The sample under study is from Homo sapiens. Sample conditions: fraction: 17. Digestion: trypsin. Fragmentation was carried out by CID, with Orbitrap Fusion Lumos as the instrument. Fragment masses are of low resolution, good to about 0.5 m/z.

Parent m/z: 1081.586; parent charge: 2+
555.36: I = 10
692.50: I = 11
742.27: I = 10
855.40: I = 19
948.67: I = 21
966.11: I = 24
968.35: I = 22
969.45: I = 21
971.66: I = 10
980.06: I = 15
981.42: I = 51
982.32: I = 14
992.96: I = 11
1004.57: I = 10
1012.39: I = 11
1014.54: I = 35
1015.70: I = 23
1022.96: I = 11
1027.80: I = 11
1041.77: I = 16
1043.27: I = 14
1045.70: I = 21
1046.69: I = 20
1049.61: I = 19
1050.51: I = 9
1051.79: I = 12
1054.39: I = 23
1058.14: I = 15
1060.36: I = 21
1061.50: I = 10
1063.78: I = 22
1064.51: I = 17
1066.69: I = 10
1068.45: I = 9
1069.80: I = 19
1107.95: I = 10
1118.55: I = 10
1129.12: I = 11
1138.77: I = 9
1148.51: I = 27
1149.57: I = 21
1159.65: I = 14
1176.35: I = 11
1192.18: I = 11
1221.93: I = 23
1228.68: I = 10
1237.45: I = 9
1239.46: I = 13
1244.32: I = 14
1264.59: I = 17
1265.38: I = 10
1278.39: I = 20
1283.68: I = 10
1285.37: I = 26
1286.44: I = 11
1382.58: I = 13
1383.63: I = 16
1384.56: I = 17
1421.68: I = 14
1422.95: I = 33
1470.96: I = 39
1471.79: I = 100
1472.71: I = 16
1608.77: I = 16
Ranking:
1. (+229.16)-LLVAGSEDGGVQLFDISGR: 60%
Fragment assignments:
555.36: I = 10 b3
692.50: I = 11 ?
742.27: I = 10 ?
855.40: I = 19 ?
948.67: I = 21 ?
966.11: I = 24 ?
968.35: I = 22 ?
969.45: I = 21 ?
971.66: I = 10 ?
980.06: I = 15 ?
981.42: I = 51 ?
982.32: I = 14 ?
992.96: I = 11 ?
1004.57: I = 10 ?
1012.39: I = 11 ?
1014.54: I = 35 b8
1015.70: I = 23 b8 M+1
1022.96: I = 11 ?
1027.80: I = 11 ?
1041.77: I = 16 ?
1043.27: I = 14 ?
1045.70: I = 21 ?
1046.69: I = 20 ?
1049.61: I = 19 ?
1050.51: I = 9 ?
1051.79: I = 12 ?
1054.39: I = 23 ?
1058.14: I = 15 ?
1060.36: I = 21 ?
1061.50: I = 10 ?
1063.78: I = 22 ?
1064.51: I = 17 ?
1066.69: I = 10 ?
1068.45: I = 9 ?
1069.80: I = 19 ?
1107.95: I = 10 ?
1118.55: I = 10 ?
1129.12: I = 11 ?
1138.77: I = 9 ?
1148.51: I = 27 y11
1149.57: I = 21 y11 M+1
1159.65: I = 14 ?
1176.35: I = 11 ?
1192.18: I = 11 ?
1221.93: I = 23 ?
1228.68: I = 10 ?
1237.45: I = 9 ?
1239.46: I = 13 ?
1244.32: I = 14 ?
1264.59: I = 17 ?
1265.38: I = 10 ?
1278.39: I = 20 ?
1283.68: I = 10 ?
1285.37: I = 26 ?
1286.44: I = 11 ?
1382.58: I = 13 ?
1383.63: I = 16 ?
1384.56: I = 17 ?
1421.68: I = 14 ?
1422.95: I = 33 ?
1470.96: I = 39 ?
1471.79: I = 100 ?
1472.71: I = 16 ?
1608.77: I = 16 ?